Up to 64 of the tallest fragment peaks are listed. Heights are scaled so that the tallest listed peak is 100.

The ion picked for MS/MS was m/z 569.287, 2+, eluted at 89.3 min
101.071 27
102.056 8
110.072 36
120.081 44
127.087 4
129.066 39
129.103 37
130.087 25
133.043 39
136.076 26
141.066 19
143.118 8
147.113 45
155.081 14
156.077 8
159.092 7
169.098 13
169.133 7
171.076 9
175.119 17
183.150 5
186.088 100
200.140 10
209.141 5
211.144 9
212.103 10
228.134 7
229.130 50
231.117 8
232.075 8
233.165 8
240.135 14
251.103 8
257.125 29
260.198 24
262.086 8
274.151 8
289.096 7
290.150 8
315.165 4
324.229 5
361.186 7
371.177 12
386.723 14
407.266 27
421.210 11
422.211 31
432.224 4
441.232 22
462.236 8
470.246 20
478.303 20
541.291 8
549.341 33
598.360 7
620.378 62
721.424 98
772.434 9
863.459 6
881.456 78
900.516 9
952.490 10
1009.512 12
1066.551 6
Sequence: AGGAC(+57.02)TAAAFLK [very high, 99%]
Molecular formula: C49H80N14O15S
Theoretical neutral mass: 1136.5648 Da
Intensity explained: 68%
Observed mass: 1136.559 Da
Ions assigned: y(1) +K = 147.113, y(2) +L = 260.198, y(3) +F = 407.266, y(4) +A = 478.303, y(5) +A = 549.341, y(6) +A = 620.378, y(7) +T = 721.424, y(8) +C(+57.02) = 881.456, y(8)^2 = 441.232, y(9) +A = 952.490, y(10) +G = 1009.512, b(2) +AG = 129.066, b(3) +G = 186.088, b(4) +A = 257.125, y(1)-18 = 129.103, y(1)-17 = 130.087, y(8)-18^2 = 432.224, a(2) = 101.071, a(4) = 229.130, int AC(+57.02) = 232.075, int C(+57.02)T = 262.086, int GAC(+57.02) = 289.096, int AAF = 290.150, int TAAA = 315.165, int AAAF = 361.186, F immonium = 120.081, C(cam) immonium = 133.043

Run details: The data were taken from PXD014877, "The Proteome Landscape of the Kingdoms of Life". Conditions of this sample: organism: Gallus gallus; fraction: high-pH fraction 7. Proteins were digested with trypsin. Fragmentation: HCD; instrument: Q Exactive.